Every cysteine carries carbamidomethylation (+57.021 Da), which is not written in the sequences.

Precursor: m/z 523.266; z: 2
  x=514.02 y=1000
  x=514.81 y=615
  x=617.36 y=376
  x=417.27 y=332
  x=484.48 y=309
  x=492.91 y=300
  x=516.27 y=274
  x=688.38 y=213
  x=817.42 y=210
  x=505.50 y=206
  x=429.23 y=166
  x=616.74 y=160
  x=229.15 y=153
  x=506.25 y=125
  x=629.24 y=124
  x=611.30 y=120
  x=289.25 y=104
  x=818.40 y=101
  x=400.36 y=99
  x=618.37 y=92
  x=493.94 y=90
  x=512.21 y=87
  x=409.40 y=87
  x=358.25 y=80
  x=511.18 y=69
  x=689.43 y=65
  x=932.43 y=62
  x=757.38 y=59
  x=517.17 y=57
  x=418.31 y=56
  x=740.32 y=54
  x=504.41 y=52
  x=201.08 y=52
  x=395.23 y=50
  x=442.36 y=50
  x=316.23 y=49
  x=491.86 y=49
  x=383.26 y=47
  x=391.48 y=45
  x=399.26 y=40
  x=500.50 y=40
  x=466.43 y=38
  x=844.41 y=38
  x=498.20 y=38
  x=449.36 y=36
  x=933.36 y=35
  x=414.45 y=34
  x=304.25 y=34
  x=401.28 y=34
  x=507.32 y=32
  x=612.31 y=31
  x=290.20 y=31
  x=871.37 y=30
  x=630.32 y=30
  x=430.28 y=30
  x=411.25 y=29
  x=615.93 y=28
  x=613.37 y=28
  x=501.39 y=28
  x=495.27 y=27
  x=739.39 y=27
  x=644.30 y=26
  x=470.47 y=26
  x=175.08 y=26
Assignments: 175.08 y(1), 201.08 a(2), 229.15 b(2), 289.25 y(2), 358.25 b(3), 399.26 y(3)-H2O, 400.36 y(7)-H2O++ or y(3)-NH3, 409.40 y(7)++, 411.25 b(4)-H2O, 417.27 y(3), 418.31 y(3) 13C, 429.23 b(4), 430.28 b(4) 13C, 512.21 b(5)-H2O, 514.02 p-H2O++, 516.27 y(4), 517.17 y(4) 13C, 611.30 b(6)-H2O, 612.31 b(6)-H2O 13C, 617.36 y(5), 618.37 y(5) 13C, 629.24 b(6), 630.32 b(6) 13C, 688.38 y(6), 689.43 y(6) 13C, 739.39 b(7)-H2O, 740.32 b(7)-NH3, 757.38 b(7), 817.42 y(7), 818.40 y(7) 13C, 871.37 b(8), 932.43 y(8), 933.36 y(8) 13C
First choice: IDEATVQNR
Confidence: confident
Chemical formula: C42H72N14O17
Theoretical neutral mass: 1044.5200 Da
Intensity explained: 61%
From protein: Transketolase-like pyrimidine-binding domain-containing protein (A0A8W8IA51)
Protein positions: 45-53
Protein's organism: Magallana gigas
Neutral mass: 1044.517 Da

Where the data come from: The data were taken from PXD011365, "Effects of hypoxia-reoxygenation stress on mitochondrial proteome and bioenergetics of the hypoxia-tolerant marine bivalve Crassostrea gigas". Sample species: Magallana gigas. The sample: material: gill mitochondria; extract: phosphoprotein-enriched mitochondrial proteins. The enzyme used for digestion was trypsin. Fragmentation method: CID. Low-resolution MS/MS; allow 0.5 m/z on fragment masses.